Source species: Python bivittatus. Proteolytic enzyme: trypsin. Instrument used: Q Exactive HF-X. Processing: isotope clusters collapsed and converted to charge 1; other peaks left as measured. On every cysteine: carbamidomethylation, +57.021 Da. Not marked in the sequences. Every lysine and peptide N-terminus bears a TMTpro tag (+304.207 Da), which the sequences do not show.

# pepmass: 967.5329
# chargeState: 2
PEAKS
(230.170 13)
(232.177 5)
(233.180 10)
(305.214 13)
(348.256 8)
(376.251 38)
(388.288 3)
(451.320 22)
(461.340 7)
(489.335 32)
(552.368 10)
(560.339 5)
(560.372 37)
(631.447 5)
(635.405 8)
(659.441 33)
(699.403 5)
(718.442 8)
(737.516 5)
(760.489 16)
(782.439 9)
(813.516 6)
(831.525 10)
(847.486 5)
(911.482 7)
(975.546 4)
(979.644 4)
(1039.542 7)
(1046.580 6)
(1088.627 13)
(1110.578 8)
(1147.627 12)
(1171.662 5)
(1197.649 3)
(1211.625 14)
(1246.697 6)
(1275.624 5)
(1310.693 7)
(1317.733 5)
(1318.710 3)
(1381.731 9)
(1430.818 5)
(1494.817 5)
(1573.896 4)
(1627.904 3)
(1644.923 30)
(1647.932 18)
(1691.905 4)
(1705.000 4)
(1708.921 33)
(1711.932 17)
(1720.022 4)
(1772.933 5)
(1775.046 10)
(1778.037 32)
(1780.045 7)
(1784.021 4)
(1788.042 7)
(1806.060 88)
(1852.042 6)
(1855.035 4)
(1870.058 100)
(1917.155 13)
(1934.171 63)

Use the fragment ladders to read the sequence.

The precursor is at m/z 967.5329, its charge is 2+, and its neutral mass is 1933.051 Da.

The y ions, taken from the C-terminus, build up from water plus a proton (19.018):
y1 451.320: +432.302 = K(+304.21)
y2 552.368: +101.048 = T
y3 699.403: +147.035 = M(+15.99)
y ion 1275.624: +576.221 = residues left unassigned
Beyond the last y ion, up to the whole peptide (MH+): 658.43 = residues left unassigned

b series, read from the N-terminus, beginning at a proton (1.007):
b1 376.251: +375.244 = A with the terminal +304.21
b2 489.335: +113.084 = L/I
b3 560.372: +71.037 = A
b4 659.441: +99.069 = V
b5 760.489: +101.048 = T
b6 831.525: +71.036 = A
b8 1088.627: +257.102 = a gap (could be A + W, or C(+57.02) + P, or E + Q, in either order)

Given the precursor mass, the b ion at 1088.627 and the y ion at 699.403 break bonds that are 147.04 apart: M(+15.99)

Putting the steps together: ALAVTA(257.102 Da)M[Oxidation]M[Oxidation]TK. This is not a full sequence. Any L could be I.

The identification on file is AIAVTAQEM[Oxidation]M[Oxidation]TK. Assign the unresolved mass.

257.102 Da is QE, whose residues add up to 257.101.
The peptide's calculated mass is 1933.051 Da.

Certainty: confident, 99%
Ions assigned:
mz,ion
376.25,b1
560.37,b3
659.44,b4
489.34,b2
451.32,y1
760.49,b5
1211.63,y8-CH4SO
1088.63,b8
305.21,whole tag
552.37,y2
831.53,b6
1381.73,y10-CH4SO
782.44,y4-CH4SO
635.41,y3-CH4SO
1110.58,y7-CH4SO
348.26,a1
461.34,a2
1039.54,y6-CH4SO
1310.69,y9-CH4SO
911.48,y5-CH4SO
813.52,b6-H2O
631.45,a4
1494.82,y11-CH4SO
1275.62,y8
699.40,y3
1171.66,b9-CH4SO